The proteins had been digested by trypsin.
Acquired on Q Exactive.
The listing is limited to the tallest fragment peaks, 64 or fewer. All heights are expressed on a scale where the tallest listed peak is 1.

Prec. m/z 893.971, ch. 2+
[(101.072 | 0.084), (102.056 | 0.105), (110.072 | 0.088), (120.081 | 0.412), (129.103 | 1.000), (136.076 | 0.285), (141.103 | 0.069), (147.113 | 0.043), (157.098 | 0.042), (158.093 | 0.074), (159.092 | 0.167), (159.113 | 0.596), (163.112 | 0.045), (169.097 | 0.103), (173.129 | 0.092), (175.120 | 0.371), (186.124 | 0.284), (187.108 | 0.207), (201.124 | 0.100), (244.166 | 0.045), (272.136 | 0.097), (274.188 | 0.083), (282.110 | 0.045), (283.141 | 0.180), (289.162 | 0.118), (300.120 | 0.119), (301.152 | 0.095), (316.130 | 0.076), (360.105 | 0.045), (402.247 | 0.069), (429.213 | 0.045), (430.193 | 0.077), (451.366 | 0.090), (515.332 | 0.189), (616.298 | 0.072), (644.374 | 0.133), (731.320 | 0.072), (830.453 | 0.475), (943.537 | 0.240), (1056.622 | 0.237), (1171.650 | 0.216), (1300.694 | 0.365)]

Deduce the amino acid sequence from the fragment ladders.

Precursor m/z = 893.971, charge = 2+, neutral mass = 1785.927 Da.

The y series goes from the C-terminus, and its starting value is water plus a proton (19.018):
y1 175.120: +156.102 = R
y2 289.162: +114.042 = N
y3 402.247: +113.085 = L/I
y4 515.332: +113.085 = L/I
y5 644.374: +129.042 = E
y6 830.453: +186.079 = W
y7 943.537: +113.084 = L/I
y8 1056.622: +113.085 = L/I
y9 1171.650: +115.028 = D
y10 1300.694: +129.044 = E
Delta mass, final y ion to intact peptide (MH+): 486.24 = an unread stretch

We read the b series from the N-terminus, starting from a proton (1.007):
b2 187.108: +186.101 = a gap that fits S + V (order open)
b? 616.298: +429.190 = an unread stretch
b? 731.320: +115.022 = D

Given the precursor mass, the b ion at 187.108 and the y ion at 1300.694 break bonds that are 300.14 apart: a gap that fits H + Y, or N + W (order open)

Result: <gap 186.101><gap 300.14>EDLLWELLNR, incomplete where a mass is shown. Leu and Ile weigh the same, so both are written L.

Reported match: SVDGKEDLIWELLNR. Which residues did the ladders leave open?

SV accounts for the 186.101 gap (calc. 186.100).
DGK accounts for the 300.14 gap (calc. 300.143).
Peptide mass: 1785.926 Da (calculated).

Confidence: 99%
Labelled peaks:
102.056 imm. E
158.093 y_1-NH3
159.092 imm. W
159.113 a_2
169.097 b_2-H2O
175.120 y_1
186.124 internal GK
187.108 b_2
272.136 y_2-NH3
289.162 y_2
301.152 internal DGK
316.130 internal WE
402.247 y_3
429.213 internal IWE
430.193 internal DGKE
515.332 y_4
616.298 b_6
644.374 y_5
731.320 b_7
830.453 y_6
943.537 y_7
1056.622 y_8
1171.650 y_9
1300.694 y_10